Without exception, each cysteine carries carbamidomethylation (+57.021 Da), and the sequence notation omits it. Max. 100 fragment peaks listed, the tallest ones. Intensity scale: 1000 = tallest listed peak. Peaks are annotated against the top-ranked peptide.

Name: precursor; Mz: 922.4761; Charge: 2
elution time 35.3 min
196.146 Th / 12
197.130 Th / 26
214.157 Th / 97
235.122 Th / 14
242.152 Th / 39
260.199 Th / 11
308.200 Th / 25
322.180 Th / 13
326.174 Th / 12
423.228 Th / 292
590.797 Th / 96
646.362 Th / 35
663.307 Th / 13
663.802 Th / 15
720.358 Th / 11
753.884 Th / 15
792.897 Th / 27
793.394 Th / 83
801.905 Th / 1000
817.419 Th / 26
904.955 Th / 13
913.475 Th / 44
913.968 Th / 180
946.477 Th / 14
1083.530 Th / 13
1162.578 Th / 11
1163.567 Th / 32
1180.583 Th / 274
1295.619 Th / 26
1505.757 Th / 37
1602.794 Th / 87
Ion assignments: y2+ +IK at 260.199, y6+ at 646.362, y8+ +NG at 817.419, y9+ +E at 946.477, y10+ +H at 1083.530, y11+ +P at 1180.583, y11++ at 590.797, y12+ +D at 1295.619, y14+ +PL at 1505.757, y15+ +P at 1602.794, y15++ at 801.905, b2+ +QI at 242.152, y11-H2O+ at 1162.578, y11-NH3+ at 1163.567, y15-H2O++ at 792.897, y15-NH3++ at 793.394, b3-NH3+ at 322.180, a2+ at 214.157, prec-H2O++ at 913.475, prec-NH3++ at 913.968, internal PH at 235.122, internal IPP at 308.200, internal PLD at 326.174, internal PPLD at 423.228
Shortlist:
1) QIPPLDPHENGNNGTIK: 99%
Elemental formula: C79H126N24O27
Calculated monoisotopic mass: 1842.9224 Da
Bond coverage: 9 of 16
Neutral mass: 1842.938 Da
Stretches of unproven order: Q1-I2, P4-L5, N10-G11, N12-T15, I16-K17

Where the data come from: Taxonomy: Homo sapiens. Enzyme: trypsin. Tandem mass spectra were obtained by HCD.